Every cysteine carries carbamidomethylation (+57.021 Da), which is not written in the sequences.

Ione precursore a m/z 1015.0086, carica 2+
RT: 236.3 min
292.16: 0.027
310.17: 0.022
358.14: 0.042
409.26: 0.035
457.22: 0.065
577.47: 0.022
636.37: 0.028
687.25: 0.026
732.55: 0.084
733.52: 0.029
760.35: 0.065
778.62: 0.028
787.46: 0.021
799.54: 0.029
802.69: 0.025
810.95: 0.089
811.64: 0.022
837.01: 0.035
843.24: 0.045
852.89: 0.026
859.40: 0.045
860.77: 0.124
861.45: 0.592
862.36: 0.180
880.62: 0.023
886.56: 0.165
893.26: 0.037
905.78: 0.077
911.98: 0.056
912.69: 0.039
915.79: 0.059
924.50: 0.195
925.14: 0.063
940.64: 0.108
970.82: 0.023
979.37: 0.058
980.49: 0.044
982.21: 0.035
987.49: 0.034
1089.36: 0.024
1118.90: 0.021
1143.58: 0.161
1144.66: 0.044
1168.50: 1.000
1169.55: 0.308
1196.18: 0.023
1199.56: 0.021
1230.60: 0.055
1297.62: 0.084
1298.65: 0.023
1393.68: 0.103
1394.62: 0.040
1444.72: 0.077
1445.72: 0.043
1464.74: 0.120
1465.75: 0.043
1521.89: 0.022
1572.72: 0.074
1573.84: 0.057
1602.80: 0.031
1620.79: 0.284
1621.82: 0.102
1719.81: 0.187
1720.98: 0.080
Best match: DELVKFEPGQSYAGVVQY (0.99)
Mods: none
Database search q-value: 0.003
Source protein: Collagen alpha-1(VI) chain (COL6A1, P12109)
Position in protein: 648-665
Organism: Homo sapiens
Neutral mass: 2028.003 Da
Cleavage: one end was not made by the enzyme
Residues whose order the peaks leave open: D1-L3, P8-Q10, G14-V15
Peak labels:
292.16,y2-H2O
310.17,y2
358.14,b3
409.26,y3
457.22,b4
636.37,y6
732.55,b6
733.52,b6 iso1
799.54,y7
810.95,b15 2+
860.77,b16 2+
861.45,b7
862.36,b7 iso1
886.56,y8
924.50,b17 2+
940.64,b8-H2O
987.49,a9
1143.58,b10
1144.66,b10 iso1
1168.50,y11
1169.55,y11 iso1
1230.60,b11
1297.62,y12
1298.65,y12 iso1
1393.68,b12
1394.62,b12 iso1
1444.72,y13
1445.72,y13 iso1
1464.74,b13
1465.75,b13 iso1
1572.72,y14
1573.84,y14 iso1
1602.80,b15-H2O
1620.79,b15
1621.82,b15 iso1
1719.81,b16
1720.98,b16 iso1

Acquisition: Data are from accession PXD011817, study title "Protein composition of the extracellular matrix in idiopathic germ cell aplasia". The biological source of the sample is Homo sapiens. Sample conditions: material: testis decellularized extracellular matrix; clinical group: idiopathic non-obstructive azoospermia; extract: urea/thiourea/CHAPS/Zwittergent solubilized ECM proteins, tryptic FASP digest. Protein digestion was performed with trypsin. The instrument in this experiment was LTQ Orbitrap. Low-resolution MS/MS; allow 0.5 m/z on fragment masses.